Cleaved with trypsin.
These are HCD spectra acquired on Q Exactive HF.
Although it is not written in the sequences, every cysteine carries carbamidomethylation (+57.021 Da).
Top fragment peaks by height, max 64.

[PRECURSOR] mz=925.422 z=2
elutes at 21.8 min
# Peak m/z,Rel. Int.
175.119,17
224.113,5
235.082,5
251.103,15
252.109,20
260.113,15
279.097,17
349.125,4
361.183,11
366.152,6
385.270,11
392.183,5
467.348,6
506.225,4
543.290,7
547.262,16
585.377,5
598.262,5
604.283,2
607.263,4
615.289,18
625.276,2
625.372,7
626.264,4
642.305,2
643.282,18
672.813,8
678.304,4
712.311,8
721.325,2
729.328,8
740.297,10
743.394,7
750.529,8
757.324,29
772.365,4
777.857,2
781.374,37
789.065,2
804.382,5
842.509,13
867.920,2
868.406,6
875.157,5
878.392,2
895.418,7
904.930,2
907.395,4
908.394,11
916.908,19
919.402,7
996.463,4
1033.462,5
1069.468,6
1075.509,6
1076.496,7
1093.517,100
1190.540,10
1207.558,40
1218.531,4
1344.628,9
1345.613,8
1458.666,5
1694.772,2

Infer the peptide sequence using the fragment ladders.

For the precursor at m/z 925.422 in charge state 2+, the neutral mass is 1848.829 Da.

We read the y series from the C-terminus, starting from water plus a proton (19.018):
y1 175.119: +156.101 = R
y 361.183: +186.064 = a gap (could be W, or A + D, or E + G, in either order)
y 547.262: +186.079 = W
y 781.374: +234.112 = a gap (could be A + Y, or F + S, or H + P, in either order)
y 895.418: +114.044 = N
y 996.463: +101.045 = T
y 1093.517: +97.054 = P
y 1207.558: +114.041 = N
y 1344.628: +137.070 = H
y 1458.666: +114.038 = N
Subtracting the last y ion from MH+: 391.17 = a stretch that the mass alone does not identify

The b series is read from the N-terminus and starts from a proton (1.007):
b2 279.097: +278.090 = a gap (could be D + Y, or F + M, or M + M(+15.99), in either order)
b3 392.183: +113.086 = L/I
b4 506.225: +114.042 = N
b5 643.282: +137.057 = H
b6 757.324: +114.042 = N
b 1069.468: +312.144 = a stretch that the mass alone does not identify

Combined: <278.090>LNHNPTN<234.112>W<186.064>R. These steps give only the mass of each gap. Leu and Ile weigh the same, so both are written L.

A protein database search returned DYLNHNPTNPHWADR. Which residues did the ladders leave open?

278.090 = DY (calculated 278.090)
234.112 = PH (calculated 234.112)
186.064 = AD (calculated 186.064)
The whole peptide comes to 1848.829 Da, against 1848.829 measured.

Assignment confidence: very strong, 99%
Ions assigned: y9 = 1093.517, y10 = 1207.558, y6 = 781.374, b6 = 757.324, internal-NH = 252.109, precursor-17(2+) = 916.908, b5 = 643.282, a5 = 615.289, y1 = 175.119, b2 = 279.097, y4 = 547.262, a2 = 251.103, y3 = 361.183, y10-17 = 1190.540, b6-17 = 740.297, y11 = 1344.628, y11(2+) = 672.813, a6 = 729.328, y9-17 = 1076.496, y7 = 895.418, b9 = 1069.468, internal-NHN = 366.152, y9-18 = 1075.509, y12 = 1458.666, internal-NH-28 = 224.113, b3 = 392.183, y8 = 996.463, internal-PHWAD = 607.263, b4 = 506.225, y12-17(2+) = 721.325, y13-17(2+) = 777.857, b5-18 = 625.276, y10(2+) = 604.283, y7-17 = 878.392